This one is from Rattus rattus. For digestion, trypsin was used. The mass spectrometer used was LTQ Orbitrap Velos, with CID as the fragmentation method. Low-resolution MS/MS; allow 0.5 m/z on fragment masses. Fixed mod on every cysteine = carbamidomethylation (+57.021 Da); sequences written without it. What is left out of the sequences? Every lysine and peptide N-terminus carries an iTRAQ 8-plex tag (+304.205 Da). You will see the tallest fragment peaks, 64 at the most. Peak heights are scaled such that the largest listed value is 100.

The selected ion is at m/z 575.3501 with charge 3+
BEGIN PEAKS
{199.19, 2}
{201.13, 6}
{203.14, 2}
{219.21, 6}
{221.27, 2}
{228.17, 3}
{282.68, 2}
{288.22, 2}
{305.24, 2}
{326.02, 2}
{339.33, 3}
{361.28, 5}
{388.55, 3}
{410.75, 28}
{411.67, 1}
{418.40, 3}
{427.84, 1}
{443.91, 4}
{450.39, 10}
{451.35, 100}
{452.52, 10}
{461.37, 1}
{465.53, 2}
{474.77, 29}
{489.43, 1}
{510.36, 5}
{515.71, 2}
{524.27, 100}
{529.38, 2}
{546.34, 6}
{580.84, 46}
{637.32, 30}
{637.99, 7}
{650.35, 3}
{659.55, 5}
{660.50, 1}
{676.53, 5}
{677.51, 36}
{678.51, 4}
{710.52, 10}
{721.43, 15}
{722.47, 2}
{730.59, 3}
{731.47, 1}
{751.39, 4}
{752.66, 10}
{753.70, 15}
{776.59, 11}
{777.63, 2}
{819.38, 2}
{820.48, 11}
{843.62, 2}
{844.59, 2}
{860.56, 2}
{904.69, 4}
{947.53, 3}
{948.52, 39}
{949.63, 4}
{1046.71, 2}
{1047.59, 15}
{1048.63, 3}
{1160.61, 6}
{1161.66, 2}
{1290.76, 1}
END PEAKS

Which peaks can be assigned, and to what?
451.35 y1 | 282.68 y2^2+ | 677.51 y3 | 339.33 y3^2+ | 776.59 y4 | 904.69 y5 | 650.35 b3 | 721.43 b4 | 820.48 b5 | 410.75 b5^2+ | 948.52 b6 | 474.77 b6^2+ | 1047.59 b7 | 524.27 b7^2+ | 1160.61 b8 | 580.84 b8^2+ | 637.32 b9^2+ | 546.34 y2-H2O | 659.55 y3-H2O | 452.52 y1 iso1 | 660.50 y3-H2O iso1 | 678.51 y3 iso1 | 722.47 b4 iso1 | 777.63 y4 iso1 | 949.63 b6 iso1 | 1048.63 b7 iso1 | 1161.66 b8 iso1

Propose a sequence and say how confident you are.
{"SEEAVQVLIK": "99%"}

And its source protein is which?
Uncharacterized protein RGD1561893_predicted (RGD1561893_predicted, A6IP01, Rattus norvegicus), residues 86 to 95; it is shared, with other genes numbering 1.

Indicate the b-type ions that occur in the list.
b3, b4, b5, b6, b7, b8 and b9.

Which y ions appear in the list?
y1, y2, y3, y4 and y5.